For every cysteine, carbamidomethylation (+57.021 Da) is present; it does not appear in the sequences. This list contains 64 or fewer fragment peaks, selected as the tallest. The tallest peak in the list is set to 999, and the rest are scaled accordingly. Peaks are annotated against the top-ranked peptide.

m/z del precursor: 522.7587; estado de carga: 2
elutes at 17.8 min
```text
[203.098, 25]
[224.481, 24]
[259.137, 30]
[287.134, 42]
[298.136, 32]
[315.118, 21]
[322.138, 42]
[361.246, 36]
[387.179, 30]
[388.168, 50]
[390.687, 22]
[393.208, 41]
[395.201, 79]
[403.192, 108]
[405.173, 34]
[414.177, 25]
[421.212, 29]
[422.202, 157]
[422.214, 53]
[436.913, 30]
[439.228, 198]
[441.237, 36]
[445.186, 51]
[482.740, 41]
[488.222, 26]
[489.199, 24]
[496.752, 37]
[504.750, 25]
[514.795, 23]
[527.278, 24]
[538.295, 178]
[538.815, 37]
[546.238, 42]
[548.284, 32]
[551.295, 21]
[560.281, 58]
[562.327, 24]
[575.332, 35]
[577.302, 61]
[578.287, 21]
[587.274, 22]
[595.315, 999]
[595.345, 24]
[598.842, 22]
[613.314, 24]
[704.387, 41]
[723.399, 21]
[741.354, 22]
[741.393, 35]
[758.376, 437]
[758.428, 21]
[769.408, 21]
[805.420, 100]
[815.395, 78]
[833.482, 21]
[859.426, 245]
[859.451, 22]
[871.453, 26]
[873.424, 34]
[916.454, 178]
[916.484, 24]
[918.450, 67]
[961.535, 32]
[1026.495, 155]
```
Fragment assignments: a3 259.14 | b3 287.13 | internal GTY 322.14 | y3-H2O 421.21 | y3-NH3 422.20 | y3 439.23 | y4 538.30 | y5-H2O 577.30 | y5-NH3 578.29 | y5 595.32 | y6-NH3 741.35 | y6 758.38 | y7 859.43 | y8 916.45
Peptide: QGTYGVYTR (near certain)
PTMs: none; Calculated monoisotopic mass: 1043.5036 Da; Error: -0.7 ppm; Matched intensity: 58%; Cleavages seen: 6 of 8; Precursor neutral mass: 1043.503 Da

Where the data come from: Proteins were cut into peptides with trypsin. Which instrument? timsTOF Pro.